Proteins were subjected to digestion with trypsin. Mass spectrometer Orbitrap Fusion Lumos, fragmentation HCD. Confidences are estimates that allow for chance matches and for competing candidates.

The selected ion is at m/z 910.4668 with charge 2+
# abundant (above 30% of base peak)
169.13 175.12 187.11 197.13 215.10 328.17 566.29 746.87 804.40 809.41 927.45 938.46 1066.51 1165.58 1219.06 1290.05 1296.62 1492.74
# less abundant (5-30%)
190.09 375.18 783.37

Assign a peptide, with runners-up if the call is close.
1. DVIPVMVQEGSVIYDR (confidence 99%)

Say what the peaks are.
internal PV-CO (169.13), y1 (175.12), a2 (187.11), internal PV (197.13), b2 (215.10), internal PVM (328.17), y4 (566.29), y13^2 (746.87), y7 (809.41), y8 (938.46), y9 (1066.51), y10 (1165.58), y11 (1296.62), y13 (1492.74)

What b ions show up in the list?
b2.

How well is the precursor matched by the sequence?
The expected m/z is 910.4666, making the error +0.3 ppm.

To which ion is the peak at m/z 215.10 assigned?
m/z 215.10 is assigned as b2, that is, the first 2 residues (DV), charge 1+.